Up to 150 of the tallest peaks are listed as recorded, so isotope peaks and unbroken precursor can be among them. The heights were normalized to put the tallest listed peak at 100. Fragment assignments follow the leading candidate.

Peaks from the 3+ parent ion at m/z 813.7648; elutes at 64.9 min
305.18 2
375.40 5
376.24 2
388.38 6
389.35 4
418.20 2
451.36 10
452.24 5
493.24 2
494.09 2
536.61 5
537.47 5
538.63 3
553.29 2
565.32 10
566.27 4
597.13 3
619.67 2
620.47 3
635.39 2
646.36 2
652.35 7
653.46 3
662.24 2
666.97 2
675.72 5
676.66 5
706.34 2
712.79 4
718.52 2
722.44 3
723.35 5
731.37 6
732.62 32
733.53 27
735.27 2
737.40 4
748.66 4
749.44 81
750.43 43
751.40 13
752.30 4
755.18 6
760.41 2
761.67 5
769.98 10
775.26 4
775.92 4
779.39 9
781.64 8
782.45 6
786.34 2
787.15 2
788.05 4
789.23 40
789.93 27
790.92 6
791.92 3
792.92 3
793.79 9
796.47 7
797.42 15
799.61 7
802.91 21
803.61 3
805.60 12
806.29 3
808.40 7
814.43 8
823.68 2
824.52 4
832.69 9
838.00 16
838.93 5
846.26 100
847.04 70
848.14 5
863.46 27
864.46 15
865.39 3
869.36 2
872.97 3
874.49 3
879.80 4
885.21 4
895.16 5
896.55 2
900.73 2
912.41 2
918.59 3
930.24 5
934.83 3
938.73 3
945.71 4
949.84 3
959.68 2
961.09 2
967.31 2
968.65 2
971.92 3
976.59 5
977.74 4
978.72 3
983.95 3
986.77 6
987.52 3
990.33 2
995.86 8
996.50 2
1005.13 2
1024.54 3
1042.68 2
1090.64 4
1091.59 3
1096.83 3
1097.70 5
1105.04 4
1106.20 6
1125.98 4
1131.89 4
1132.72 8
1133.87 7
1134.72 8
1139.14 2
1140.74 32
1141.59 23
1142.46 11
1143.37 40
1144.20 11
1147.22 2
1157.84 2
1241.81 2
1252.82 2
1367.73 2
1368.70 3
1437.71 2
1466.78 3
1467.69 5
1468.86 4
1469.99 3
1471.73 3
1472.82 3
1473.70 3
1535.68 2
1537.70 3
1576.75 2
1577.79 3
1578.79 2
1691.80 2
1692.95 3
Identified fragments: 451.36 (y1 +K(tmtpro)), 565.32 (y2 +N), 652.35 (y3 +S), 749.44 (y4 +P), 863.46 (y5 +N), 976.59 (y6 +L), 1090.64 (y7 +N), 1367.73 (y9 +C(mmts)Q), 737.40 (b1 +(tmtpro)-K(tmtpro)), 732.62 (b7²⁺), 1576.75 (b8 +L), 789.23 (b8²⁺), 846.26 (b9²⁺ +N), 566.27 (y2+i), 653.46 (y3+i), 750.43 (y4+i), 864.46 (y5+i), 1091.59 (y7+i)
Assignment: (tmtpro)-K(tmtpro)C(mmts)VSC(mmts)QNLNPSNK(tmtpro)
Confidence: 0.99
Close rivals: n/a
Calculated mass: 2438.2724 Da | Precursor error: +0.1 ppm | Explained intensity: 34% | Backbone bonds with an ion: 9 of 12 | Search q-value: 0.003 | Species: Homo sapiens | Neutral mass: 2438.273 Da

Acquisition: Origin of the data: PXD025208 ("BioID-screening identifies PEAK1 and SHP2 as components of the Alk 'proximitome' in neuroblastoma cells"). Sample source (organism): Homo sapiens. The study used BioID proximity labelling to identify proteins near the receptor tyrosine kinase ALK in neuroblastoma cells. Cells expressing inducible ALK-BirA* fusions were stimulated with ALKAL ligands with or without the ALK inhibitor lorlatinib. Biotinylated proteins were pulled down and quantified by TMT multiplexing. For digestion, trypsin was used. Mass spectrometer: Orbitrap Fusion Lumos. Fragmentation method: CID. Fragment tolerance: 0.5 m/z.